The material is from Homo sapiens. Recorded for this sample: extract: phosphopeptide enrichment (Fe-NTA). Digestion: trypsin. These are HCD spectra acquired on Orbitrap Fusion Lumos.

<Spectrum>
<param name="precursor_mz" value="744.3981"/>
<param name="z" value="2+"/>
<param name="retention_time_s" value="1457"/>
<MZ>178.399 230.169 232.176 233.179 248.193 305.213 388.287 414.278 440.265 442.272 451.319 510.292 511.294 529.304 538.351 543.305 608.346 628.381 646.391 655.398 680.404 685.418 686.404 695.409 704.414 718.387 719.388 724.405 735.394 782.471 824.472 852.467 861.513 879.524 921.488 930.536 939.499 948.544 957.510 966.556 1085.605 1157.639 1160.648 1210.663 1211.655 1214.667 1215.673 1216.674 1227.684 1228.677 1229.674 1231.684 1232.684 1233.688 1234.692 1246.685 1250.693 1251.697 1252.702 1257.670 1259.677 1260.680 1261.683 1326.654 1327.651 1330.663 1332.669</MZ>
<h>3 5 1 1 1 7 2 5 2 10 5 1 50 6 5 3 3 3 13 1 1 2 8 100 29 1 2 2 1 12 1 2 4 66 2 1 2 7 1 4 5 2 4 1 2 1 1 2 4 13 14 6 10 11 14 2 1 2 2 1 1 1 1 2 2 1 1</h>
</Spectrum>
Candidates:
  (+304.21)-HS(+79.97)PPFSK(+304.21) | 99%
Theoretical neutral mass: 1486.7831 Da
Mass error: -0.9 ppm
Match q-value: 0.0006
Protein: B-cell linker protein (BLNK, Q8WV28)
Protein positions: 128-134
Organism: Homo sapiens
Ions assigned:
  305.213 cleaved tag
  414.278 a1
  440.265 y5++
  442.272 b1
  451.319 y1
  511.294 b2-H3PO4
  538.351 y2
  608.346 b3-H3PO4
  685.418 y3
  695.409 precursor-H3PO4++
  735.394 precursor-H2O++
  782.471 y4
  852.467 b5-H3PO4
  861.513 y5-H2O
  879.524 y5
  939.499 b6-H3PO4
  948.544 y6-H3PO4